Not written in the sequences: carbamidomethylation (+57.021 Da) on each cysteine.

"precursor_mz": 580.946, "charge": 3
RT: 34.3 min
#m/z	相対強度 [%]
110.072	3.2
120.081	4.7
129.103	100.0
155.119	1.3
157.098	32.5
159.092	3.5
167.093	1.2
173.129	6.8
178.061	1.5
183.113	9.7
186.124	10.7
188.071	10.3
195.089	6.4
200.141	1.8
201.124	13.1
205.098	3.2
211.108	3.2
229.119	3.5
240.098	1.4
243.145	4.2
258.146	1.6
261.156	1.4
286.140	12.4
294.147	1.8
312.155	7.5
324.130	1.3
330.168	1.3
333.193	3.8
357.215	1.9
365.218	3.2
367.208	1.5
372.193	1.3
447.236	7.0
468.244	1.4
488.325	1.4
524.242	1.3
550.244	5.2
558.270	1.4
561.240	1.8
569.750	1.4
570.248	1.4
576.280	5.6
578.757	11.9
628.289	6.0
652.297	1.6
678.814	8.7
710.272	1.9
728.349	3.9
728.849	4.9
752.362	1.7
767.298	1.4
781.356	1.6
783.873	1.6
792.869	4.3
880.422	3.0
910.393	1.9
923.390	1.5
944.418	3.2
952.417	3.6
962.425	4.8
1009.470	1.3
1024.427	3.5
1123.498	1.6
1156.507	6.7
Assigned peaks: y(1) +W 205.098, y(2) +K 333.193, y(4) +GG 447.236, y(5) +E 576.280, y(8) +EQE 962.425, y(9)++ +H 550.244, y(10) +G 1156.507, y(10)++ 578.757, y(11)++ +V 628.289, y(12)++ +T 678.814, y(13)++ +V 728.349, y(14)++ +E 792.869, b(2) +GV 157.098, b(3) +E 286.140, y(5)-H2O 558.270, y(8)-H2O 944.418, y(10)-H2O++ 569.750, y(10)-NH3++ 570.248, b(5)-H2O 468.244, a(2) 129.103, a(3) 258.146, int. GH-CO 167.093, int. VT-CO 173.129, int. VT-H2O 183.113, int. GK 186.124, int. GH 195.089, int. VT 201.124, int. VE-H2O 211.108, int. VE 229.119, int. GGK 243.145, int. EVT-H2O 312.155, int. GHE 324.130, int. EVT 330.168, int. VTVG 357.215, Imm-H 110.072, Imm-W 159.092, y(13)++ 13C 728.849
Best hit: GVEVTVGHEQEEGGKW (confidence 99%)
Modifications: none
Theoretical neutral mass: 1739.8115 Da
Share of listed intensity explained: 84%
Protein match: Glutamine amidotransferase-like class 1 domain-containing protein 3, mitochondrial (GATD3, P0DPI2)
Protein positions: 189-204

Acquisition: Taxonomy: Homo sapiens. Fragmentation = HCD.